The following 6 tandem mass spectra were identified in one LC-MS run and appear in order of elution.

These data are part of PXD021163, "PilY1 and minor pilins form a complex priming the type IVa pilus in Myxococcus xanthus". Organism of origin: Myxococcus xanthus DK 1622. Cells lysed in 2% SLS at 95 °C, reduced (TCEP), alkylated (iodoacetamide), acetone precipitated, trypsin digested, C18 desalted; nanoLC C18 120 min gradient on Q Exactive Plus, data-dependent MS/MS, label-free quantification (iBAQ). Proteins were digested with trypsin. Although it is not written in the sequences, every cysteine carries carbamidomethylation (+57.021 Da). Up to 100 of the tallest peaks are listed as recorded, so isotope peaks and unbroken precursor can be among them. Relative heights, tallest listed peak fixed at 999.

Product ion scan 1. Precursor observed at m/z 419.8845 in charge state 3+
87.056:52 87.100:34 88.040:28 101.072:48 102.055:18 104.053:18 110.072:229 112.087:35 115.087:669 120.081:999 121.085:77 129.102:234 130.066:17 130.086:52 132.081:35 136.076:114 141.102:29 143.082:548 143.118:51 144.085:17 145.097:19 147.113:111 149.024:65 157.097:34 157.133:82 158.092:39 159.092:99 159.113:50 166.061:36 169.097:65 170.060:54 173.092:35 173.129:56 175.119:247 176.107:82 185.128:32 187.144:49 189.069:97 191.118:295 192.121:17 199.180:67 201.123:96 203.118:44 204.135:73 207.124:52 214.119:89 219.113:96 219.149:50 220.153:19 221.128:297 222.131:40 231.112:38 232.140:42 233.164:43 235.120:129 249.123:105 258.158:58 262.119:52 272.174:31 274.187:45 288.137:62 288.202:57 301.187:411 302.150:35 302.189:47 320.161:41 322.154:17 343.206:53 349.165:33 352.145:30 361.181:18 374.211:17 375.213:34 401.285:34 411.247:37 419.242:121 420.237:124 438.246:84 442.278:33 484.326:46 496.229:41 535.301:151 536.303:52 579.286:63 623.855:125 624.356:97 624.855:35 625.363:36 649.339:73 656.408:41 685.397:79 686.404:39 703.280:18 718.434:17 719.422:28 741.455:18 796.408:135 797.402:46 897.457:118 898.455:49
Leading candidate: AAAFTFNPHPGK
Estimated confidence: near certain, 99%
Precursor error: +1.2 ppm | Neutral mass: 1256.632 Da
Annotated peaks:
87.056	imm N
110.072	imm H
115.087	a(2)
120.081	imm F
121.085	imm F iso1
129.102	y(1)-18
130.086	y(1)-17
143.082	b(2)
144.085	b(2) iso1
147.113	y(1)
191.118	AF-28 internal
192.121	AF-28 internal iso1
204.135	y(2)
207.124	PH-28 internal
214.119	b(3)
219.113	AF internal
221.128	FT-28 internal
222.131	FT-28 internal iso1
231.112	FT-18 internal
235.120	PH internal
249.123	FT internal
262.119	FN internal
301.187	y(3)
302.150	AFT-18 internal
302.189	y(3) iso1
320.161	AFT internal
420.237	y(4)-18
438.246	y(4)
496.229	FNPH internal
535.301	y(5)
536.303	y(5) iso1
649.339	y(6)
796.408	y(7)
897.457	y(8)
898.455	y(8) iso1

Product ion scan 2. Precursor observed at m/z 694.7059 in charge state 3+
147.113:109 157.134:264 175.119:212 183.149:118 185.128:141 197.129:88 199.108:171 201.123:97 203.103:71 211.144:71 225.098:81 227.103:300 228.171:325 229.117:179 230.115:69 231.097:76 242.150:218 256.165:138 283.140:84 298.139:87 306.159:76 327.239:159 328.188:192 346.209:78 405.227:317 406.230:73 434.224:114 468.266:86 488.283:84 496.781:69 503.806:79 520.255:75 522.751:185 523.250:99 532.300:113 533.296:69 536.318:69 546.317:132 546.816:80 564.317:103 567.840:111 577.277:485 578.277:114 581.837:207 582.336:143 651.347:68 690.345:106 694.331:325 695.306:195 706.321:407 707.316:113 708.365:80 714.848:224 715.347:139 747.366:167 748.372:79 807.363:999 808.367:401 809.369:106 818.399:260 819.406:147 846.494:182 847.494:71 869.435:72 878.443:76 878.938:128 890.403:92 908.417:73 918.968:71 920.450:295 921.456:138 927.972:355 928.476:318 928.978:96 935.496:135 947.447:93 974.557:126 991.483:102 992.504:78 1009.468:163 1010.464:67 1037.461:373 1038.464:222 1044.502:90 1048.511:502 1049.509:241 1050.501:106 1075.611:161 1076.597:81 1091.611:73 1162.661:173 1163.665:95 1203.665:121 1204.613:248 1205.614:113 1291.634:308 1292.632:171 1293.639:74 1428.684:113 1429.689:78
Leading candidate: VKVEVVHSGVGAITEGDVMR
Estimated confidence: near certain, 99%
Precursor error: +0.9 ppm | Neutral mass: 2081.096 Da
Annotated peaks:
175.119	y(1)
201.123	VE-28 internal
203.103	TE-28 internal
211.144	b(2)-17
225.098	HS internal
228.171	b(2)
229.117	VE internal
231.097	TE internal
306.159	y(2)
327.239	b(3)
328.188	VEV internal
405.227	y(3)
406.230	y(3) iso1
468.266	b(9)(2+)
520.255	y(4)
546.317	b(11)(2+)
546.816	b(11)(2+) iso1
577.277	y(5)
578.277	y(5) iso1
581.837	b(12)(2+)
582.336	b(12)(2+) iso1
706.321	y(6)
714.848	y(14)(2+)
715.347	y(14)(2+) iso1
807.363	y(7)
808.367	y(7) iso1
809.369	y(7) iso2
869.435	y(17)-18(2+)
878.443	y(17)(2+)
878.938	y(17)(2+) iso1
918.968	y(18)-18(2+)
920.450	y(8)
921.456	y(8) iso1
927.972	y(18)(2+)
928.476	y(18)(2+) iso1
928.978	y(18)(2+) iso2
991.483	y(9)
1048.511	y(10)
1049.509	y(10) iso1
1091.611	b(11)
1162.661	b(12)
1163.665	b(12) iso1
1204.613	y(12)
1205.614	y(12) iso1
1291.634	y(13)
1292.632	y(13) iso1
1293.639	y(13) iso2
1428.684	y(14)
1429.689	y(14) iso1
Likely also present: ALGATQVTLVTGEK (2+), giving y(1) 147.113, b(2) 185.128, b(3) 242.150, y(4) 434.224, y(5) 533.296, y(8) 846.494, y(9) 974.557, y(12) 1203.665

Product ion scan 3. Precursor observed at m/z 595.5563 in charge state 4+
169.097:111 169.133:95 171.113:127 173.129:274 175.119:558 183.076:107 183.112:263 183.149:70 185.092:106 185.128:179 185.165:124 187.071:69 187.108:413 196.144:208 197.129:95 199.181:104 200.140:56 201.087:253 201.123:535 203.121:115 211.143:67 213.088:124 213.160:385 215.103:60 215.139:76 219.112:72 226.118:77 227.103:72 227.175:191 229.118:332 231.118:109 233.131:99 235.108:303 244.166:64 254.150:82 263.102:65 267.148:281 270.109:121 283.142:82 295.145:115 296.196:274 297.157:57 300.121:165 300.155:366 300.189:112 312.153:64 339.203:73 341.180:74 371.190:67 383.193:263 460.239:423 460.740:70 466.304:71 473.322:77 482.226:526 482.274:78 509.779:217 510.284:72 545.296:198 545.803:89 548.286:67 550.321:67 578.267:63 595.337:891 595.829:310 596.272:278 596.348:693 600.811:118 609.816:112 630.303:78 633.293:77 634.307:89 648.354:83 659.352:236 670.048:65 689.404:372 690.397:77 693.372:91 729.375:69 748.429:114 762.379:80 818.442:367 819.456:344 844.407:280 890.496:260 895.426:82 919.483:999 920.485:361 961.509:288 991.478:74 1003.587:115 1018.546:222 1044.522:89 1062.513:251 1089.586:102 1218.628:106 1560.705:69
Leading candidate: VTDAKDVDFAVEAVTESEGLKR
Estimated confidence: near certain, 99%
Precursor error: -0.2 ppm | Neutral mass: 2378.196 Da
Annotated peaks:
173.129	a(2)
175.119	y(1)
183.112	b(2)-18
200.140	y(3)-17(2+)
201.123	b(2)
300.155	AVE internal
371.190	AVEA internal
460.239	y(8)(2+)
460.740	y(8)(2+) iso1
473.322	y(4)
509.779	y(9)(2+)
510.284	y(9)(2+) iso1
545.296	y(10)(2+)
545.803	y(10)(2+) iso1
600.811	y(11)-18(2+)
609.816	y(11)(2+)
630.303	b(6)
659.352	y(12)(2+)
689.404	y(6)
729.375	b(7)
818.442	y(7)
844.407	b(8)
919.483	y(8)
920.485	y(8) iso1
991.478	b(9)
1018.546	y(9)
1062.513	b(10)
1089.586	y(10)
1218.628	y(11)

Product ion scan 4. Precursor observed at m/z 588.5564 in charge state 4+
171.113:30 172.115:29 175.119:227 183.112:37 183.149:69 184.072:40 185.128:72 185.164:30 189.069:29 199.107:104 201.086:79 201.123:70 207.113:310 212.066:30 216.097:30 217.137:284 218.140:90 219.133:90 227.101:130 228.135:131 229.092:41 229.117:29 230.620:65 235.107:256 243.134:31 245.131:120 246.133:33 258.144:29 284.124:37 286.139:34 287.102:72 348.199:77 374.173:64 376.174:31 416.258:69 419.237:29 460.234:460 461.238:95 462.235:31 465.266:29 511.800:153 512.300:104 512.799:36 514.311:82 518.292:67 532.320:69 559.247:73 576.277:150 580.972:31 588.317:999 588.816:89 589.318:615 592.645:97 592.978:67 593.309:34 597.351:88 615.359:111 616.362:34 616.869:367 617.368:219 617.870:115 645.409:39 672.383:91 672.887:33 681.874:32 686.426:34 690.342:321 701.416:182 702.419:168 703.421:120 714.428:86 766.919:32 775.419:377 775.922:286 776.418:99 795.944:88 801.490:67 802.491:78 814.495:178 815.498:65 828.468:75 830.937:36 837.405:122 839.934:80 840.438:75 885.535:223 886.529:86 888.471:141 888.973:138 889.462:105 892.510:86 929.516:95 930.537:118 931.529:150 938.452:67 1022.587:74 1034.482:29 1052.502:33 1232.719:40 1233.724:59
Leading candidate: YAINNPEGMEPLHALLKPGMR
Estimated confidence: near certain, 99%
Precursor error: +1.7 ppm | Neutral mass: 2350.196 Da
Annotated peaks:
175.119	y(1)
185.128	AI internal
189.069	GM internal
199.107	PE-28 internal
207.113	a(2)
227.101	PE internal
228.135	IN internal
229.092	NN internal
230.620	y(4)(2+)
235.107	b(2)
284.124	PEG internal
419.237	PLHA internal
460.234	y(4)
461.238	y(4) iso1
462.235	b(4)
511.800	y(9)(2+)
512.300	y(9)(2+) iso1
512.799	y(9)(2+) iso2
532.320	PLHAL internal
559.247	b(5)-17
576.277	b(5)
592.645	y(16)(3+)
592.978	y(16)(3+) iso1
593.309	y(16)(3+) iso2
616.869	y(11)(2+)
617.368	y(11)(2+) iso1
617.870	y(11)(2+) iso2
645.409	PLHALL internal
672.383	y(12)-18(2+)
672.887	y(12)-18(2+) iso1
701.416	y(6)
702.419	y(6) iso1
703.421	y(6) iso2
766.919	y(14)-17(2+)
775.419	y(14)(2+)
775.922	y(14)(2+) iso1
776.418	y(14)(2+) iso2
814.495	y(7)
815.498	y(7) iso1
830.937	y(15)-18(2+)
839.934	y(15)(2+)
840.438	y(15)(2+) iso1
885.535	y(8)
888.471	y(16)(2+)
888.973	y(16)(2+) iso1
1022.587	y(9)
1232.719	y(11)
1233.724	y(11) iso1
Likely also present: RFPLTVNTFGDELTR (3+), giving b(4) 514.311, y(4) 518.292, b(5) 615.359, y(6) 690.342, b(6) 714.428, b(7) 828.468, y(7) 837.405, b(8) 929.516, y(8) 938.452, y(9) 1052.502

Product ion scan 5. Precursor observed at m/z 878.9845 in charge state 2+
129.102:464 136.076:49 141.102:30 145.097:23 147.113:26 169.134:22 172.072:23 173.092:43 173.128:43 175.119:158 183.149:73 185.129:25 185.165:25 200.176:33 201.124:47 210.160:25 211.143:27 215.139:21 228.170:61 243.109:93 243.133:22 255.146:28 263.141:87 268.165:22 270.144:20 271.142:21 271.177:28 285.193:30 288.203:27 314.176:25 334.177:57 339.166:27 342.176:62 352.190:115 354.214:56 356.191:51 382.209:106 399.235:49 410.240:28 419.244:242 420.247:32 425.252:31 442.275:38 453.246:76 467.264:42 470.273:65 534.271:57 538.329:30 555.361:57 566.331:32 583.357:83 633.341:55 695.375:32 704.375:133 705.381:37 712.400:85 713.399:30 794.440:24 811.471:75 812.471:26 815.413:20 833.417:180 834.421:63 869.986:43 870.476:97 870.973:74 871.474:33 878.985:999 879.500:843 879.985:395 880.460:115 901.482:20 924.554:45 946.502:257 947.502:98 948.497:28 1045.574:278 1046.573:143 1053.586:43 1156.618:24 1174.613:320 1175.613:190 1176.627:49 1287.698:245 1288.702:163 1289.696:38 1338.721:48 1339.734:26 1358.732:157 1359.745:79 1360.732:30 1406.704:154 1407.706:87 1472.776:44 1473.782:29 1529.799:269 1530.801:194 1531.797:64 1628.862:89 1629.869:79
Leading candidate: KVGNALEVIEAVDMLR
Estimated confidence: near certain, 99%
Precursor error: -0.5 ppm | Neutral mass: 1755.954 Da
Annotated peaks:
172.072	GN internal
175.119	y(1)
185.129	AL internal
200.176	a(2)
210.160	b(2)-18
211.143	b(2)-17
215.139	LE-28 internal
228.170	b(2)
243.109	GNA internal
243.133	LE internal
268.165	b(3)-17
271.142	VGN internal
271.177	y(2)-17
285.193	b(3)
288.203	y(2)
342.176	VGNA internal
356.191	GNAL internal
382.209	b(4)-17
399.235	b(4)
419.244	y(3)
420.247	y(3) iso1
442.275	a(5)
453.246	b(5)-17
470.273	b(5)
534.271	y(4)
555.361	a(6)
566.331	b(6)-17
583.357	b(6)
633.341	y(5)
695.375	b(7)-17
704.375	y(6)
705.381	y(6) iso1
712.400	b(7)
713.399	b(7) iso1
794.440	b(8)-17
811.471	b(8)
812.471	b(8) iso1
815.413	y(7)-18
833.417	y(7)
834.421	y(7) iso1
869.986	precursor-18(2+)
870.476	precursor-17(2+)
870.973	precursor-17(2+) iso1
871.474	precursor-17(2+) iso2
878.985	precursor(2+)
924.554	b(9)
946.502	y(8)
947.502	y(8) iso1
948.497	y(8) iso2
1045.574	y(9)
1046.573	y(9) iso1
1053.586	b(10)
1174.613	y(10)
1175.613	y(10) iso1
1176.627	y(10) iso2
1287.698	y(11)
1288.702	y(11) iso1
1289.696	y(11) iso2
1338.721	b(13)
1339.734	b(13) iso1
1358.732	y(12)
1359.745	y(12) iso1
1472.776	y(13)
1473.782	y(13) iso1
1529.799	y(14)
1530.801	y(14) iso1
1531.797	y(14) iso2
1628.862	y(15)
1629.869	y(15) iso1

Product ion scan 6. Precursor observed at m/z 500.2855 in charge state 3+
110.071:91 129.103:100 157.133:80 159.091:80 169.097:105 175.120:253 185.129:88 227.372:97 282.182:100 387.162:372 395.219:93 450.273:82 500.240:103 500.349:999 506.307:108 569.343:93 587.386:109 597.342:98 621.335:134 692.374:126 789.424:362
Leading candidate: FPAPALLPADAFLR
Estimated confidence: very likely, 90%
Precursor error: +0.2 ppm | Neutral mass: 1497.835 Da
Annotated peaks:
157.133	AL-28 internal
169.097	PA internal
175.120	y(1)
185.129	AL internal
282.182	PAL internal
395.219	y(7)(2+)
450.273	PAPAL internal
506.307	y(4)
569.343	a(6)
597.342	b(6)
621.335	y(5)
692.374	y(6)
789.424	y(7)